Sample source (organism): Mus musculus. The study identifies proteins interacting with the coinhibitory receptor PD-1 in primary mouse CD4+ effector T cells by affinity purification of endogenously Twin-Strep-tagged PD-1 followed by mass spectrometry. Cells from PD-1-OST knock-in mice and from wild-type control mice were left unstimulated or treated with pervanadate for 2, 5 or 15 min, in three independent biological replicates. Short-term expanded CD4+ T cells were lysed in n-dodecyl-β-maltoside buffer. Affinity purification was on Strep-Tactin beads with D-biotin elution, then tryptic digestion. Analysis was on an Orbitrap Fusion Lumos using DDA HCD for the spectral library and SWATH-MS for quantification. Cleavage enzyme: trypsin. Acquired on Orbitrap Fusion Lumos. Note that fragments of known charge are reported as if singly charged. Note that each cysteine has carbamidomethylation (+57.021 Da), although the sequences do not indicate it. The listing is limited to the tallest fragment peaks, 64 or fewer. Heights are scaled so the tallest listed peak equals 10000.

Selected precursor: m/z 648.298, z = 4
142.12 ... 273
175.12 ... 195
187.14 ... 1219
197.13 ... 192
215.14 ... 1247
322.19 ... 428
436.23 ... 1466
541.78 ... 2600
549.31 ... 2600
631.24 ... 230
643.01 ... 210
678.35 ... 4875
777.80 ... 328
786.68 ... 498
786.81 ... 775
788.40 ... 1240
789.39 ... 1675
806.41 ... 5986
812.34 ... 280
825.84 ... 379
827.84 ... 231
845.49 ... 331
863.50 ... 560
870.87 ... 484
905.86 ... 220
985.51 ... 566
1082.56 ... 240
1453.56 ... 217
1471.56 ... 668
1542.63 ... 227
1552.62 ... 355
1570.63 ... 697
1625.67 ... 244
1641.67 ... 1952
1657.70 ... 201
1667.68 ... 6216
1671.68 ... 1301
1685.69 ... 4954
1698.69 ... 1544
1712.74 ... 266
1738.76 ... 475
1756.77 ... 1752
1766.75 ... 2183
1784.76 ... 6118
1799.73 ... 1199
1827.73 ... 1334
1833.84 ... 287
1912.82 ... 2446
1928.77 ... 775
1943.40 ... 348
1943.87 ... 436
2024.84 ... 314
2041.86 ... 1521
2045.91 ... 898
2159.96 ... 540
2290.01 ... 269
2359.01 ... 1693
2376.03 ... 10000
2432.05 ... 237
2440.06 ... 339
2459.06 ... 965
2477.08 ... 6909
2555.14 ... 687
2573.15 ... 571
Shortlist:
1. ITSENPDEGFKPSSGTVQELNFR + a calcium ion in place of two protons (+37.947 Da) (site open) (confidence 90%)
Precursor neutral mass: 2589.163 Da
Assigned peaks:
ion	m/z
y1	175.12
y2	322.19
y3	436.23
y4	549.31
y5	678.35
y6	806.41
y18	2045.91
y19	2159.96
y21	2376.03
y22	2477.08
b2	215.14
b16	1685.69
b17	1784.76
b18	1912.82
b19	2041.86
y6-H2O	788.40
y6-NH3	789.39
y21-NH3	2359.01
y22-H2O	2459.06
b2-H2O	197.13
b16-H2O	1667.68
b17-H2O	1766.75
b19-NH3	2024.84
a2	187.14
a16	1657.70
a17	1756.77